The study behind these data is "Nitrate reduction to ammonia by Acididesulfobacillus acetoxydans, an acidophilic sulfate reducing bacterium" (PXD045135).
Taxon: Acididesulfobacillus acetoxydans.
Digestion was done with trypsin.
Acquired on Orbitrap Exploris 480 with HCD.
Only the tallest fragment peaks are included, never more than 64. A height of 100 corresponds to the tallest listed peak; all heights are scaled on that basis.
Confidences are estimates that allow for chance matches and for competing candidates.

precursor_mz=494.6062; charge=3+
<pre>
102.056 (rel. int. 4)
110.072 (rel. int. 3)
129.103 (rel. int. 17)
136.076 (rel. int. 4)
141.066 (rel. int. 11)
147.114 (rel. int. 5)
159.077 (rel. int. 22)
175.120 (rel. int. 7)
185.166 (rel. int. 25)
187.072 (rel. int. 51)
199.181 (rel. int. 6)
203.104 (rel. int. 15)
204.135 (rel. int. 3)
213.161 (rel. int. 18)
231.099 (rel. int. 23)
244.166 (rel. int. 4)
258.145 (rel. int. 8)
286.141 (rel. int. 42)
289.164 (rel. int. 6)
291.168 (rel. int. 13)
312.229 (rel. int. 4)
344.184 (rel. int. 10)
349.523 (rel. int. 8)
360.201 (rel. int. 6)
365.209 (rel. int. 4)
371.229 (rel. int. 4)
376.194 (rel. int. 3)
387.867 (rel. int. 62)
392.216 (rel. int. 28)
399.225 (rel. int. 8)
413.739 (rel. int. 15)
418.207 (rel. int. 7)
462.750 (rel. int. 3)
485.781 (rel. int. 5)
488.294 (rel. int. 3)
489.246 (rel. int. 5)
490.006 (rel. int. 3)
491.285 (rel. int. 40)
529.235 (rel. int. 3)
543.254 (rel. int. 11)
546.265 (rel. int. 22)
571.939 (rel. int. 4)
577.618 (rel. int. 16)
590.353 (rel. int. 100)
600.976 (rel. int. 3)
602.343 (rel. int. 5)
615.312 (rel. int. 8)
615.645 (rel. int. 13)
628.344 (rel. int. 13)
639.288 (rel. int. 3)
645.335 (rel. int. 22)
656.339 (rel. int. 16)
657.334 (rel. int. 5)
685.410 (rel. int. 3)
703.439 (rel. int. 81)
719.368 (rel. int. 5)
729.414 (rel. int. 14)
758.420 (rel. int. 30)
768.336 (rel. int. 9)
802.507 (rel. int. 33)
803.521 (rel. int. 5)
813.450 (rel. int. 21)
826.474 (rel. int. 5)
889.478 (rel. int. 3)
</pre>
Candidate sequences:
1. AREEGIPPATLAEK: 0.90
Mods: none | Error: +5.5 ppm | Cleavages seen: 4 of 13 | Protein: Cysteine--tRNA ligase (cysS, A0A8S0WEF5) | Protein positions: 54-67 | Species: Acididesulfobacillus acetoxydans | Precursor neutral mass: 1480.797 Da
Fragment annotation: y1 = 147.114; y7 = 729.414; y7(2+) = 365.209; y8 = 826.474; y8(2+) = 413.739; b5 = 543.254; b6 = 656.339; y1-H2O = 129.103; y2-H2O = 258.145; a6 = 628.344; imm(E) = 102.056
Apparently also in the isolation window: GEVIVVTSGK, 2+, precursor 494.79. Ions: b2 = 187.072; y2 = 204.135; b3 = 286.141; y3 = 291.168; y4 = 392.216; b4 = 399.225; y5 = 491.285; y6 = 590.353; y7 = 703.439; y8 = 802.507